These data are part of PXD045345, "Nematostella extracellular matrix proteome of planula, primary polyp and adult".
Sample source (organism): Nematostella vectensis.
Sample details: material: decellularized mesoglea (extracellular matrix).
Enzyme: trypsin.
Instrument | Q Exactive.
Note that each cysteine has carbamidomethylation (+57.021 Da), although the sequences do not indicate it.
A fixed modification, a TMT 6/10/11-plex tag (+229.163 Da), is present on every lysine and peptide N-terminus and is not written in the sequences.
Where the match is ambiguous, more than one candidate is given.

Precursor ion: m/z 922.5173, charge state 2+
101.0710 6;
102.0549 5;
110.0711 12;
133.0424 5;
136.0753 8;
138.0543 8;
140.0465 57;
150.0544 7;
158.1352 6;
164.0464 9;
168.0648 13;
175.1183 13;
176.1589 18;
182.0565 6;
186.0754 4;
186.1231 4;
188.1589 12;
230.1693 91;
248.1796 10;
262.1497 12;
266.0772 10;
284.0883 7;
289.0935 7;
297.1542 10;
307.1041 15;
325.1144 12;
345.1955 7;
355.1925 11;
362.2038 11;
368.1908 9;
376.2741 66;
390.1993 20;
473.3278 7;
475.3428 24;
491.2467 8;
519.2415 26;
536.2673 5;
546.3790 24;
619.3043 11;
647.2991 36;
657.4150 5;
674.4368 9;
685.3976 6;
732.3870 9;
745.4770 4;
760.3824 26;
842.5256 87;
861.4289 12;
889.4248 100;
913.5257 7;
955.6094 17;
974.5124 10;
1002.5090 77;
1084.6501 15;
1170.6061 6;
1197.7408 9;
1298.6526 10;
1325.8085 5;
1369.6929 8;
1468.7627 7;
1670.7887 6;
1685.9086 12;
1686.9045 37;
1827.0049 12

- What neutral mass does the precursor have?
  A neutral mass of 1843.020 Da follows from (m/z − 1.00728) × 2.

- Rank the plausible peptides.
  CEQLELPAQAVK
Certainty: 0.99

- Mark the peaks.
  m/z 101.0710: Q immonium
m/z 102.0549: E immonium
m/z 133.0424: C(cam) immonium
m/z 230.1693: intact tag
m/z 297.1542: PAQ internal
m/z 362.2038: a1
m/z 368.1908: PAQA internal
m/z 376.2741: y1
m/z 390.1993: b1
m/z 475.3428: y2
m/z 491.2467: a2
m/z 519.2415: b2
m/z 546.3790: y3
m/z 619.3043: a3
m/z 647.2991: b3
m/z 657.4150: y4-17
m/z 674.4368: y4
m/z 732.3870: a4
m/z 745.4770: y5
m/z 760.3824: b4
m/z 842.5256: y6
m/z 861.4289: a5
m/z 889.4248: b5
m/z 955.6094: y7
m/z 974.5124: a6
m/z 1002.5090: b6
m/z 1084.6501: y8
m/z 1170.6061: b8
m/z 1197.7408: y9
m/z 1298.6526: b9
m/z 1369.6929: b10
m/z 1468.7627: b11